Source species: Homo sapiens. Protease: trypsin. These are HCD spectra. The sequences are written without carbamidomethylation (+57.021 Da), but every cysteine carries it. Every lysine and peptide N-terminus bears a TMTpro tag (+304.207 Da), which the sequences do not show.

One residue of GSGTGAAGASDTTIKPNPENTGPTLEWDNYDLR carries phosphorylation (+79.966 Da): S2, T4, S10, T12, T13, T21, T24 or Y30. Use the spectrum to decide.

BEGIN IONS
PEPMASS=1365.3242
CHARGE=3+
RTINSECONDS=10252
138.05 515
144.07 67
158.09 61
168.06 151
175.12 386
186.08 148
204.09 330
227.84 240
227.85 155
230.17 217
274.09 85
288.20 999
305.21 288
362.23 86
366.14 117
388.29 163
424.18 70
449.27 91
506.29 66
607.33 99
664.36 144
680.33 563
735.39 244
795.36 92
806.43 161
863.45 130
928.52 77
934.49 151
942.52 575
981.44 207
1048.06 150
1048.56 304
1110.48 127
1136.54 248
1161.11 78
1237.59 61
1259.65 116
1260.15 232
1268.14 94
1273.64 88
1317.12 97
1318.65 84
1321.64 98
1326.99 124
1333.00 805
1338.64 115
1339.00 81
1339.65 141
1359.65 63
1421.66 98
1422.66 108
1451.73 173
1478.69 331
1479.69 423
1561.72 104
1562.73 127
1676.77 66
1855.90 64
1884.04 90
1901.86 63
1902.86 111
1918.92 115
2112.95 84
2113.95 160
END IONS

Site: T21. Peptide: GSGTGAAGASDTTIKPNPENT[Phospho]GPTLEWDNYDLR. The signal assigned to y11 at 1421.66 and y12 at 1478.69 is compatible with T21 and not with T24. Modification at T21 explains b15++ at 942.52, b17++ at 1048.06 and b14 at 1451.73; modification at T13 does not. b15++ at 942.52, b17++ at 1048.06 and b14 at 1451.73: consistent with T21, not with T12.

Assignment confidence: very high
Annotated peaks: 288.20 (y2), 942.52 (b15++), 680.33 (y5), 1479.69 (y12 isotope), 175.12 (y1), 1478.69 (y12), 1048.56 (b17++ isotope), 305.21 (cleaved tag), 1136.54 (b11), 735.39 (b6), 1260.15 (b21-H3PO4++ isotope), 981.44 (y7), 1451.73 (b14), 806.43 (b7), 2113.95 (y18-H3PO4 isotope), 934.49 (b9), 1048.06 (b17++), 664.36 (b5), 1339.65 (b13 isotope), 863.45 (b8), 1110.48 (y8), 1562.73 (y13-H3PO4 isotope), 1259.65 (b21-H3PO4++), 1338.64 (b13), 1902.86 (y16-H3PO4 isotope), 1422.66 (y11 isotope), 1561.72 (y13-H3PO4), 607.33 (b4), 1421.66 (y11), 795.36 (y6), 449.27 (b2), 1884.04 (b15), 362.23 (b1), 2112.95 (y18-H3PO4), 1161.11 (b19++), 506.29 (b3), 1359.65 (p-NH3+++), 1901.86 (y16-H3PO4), 1237.59 (b12), 158.09 (y1-NH3)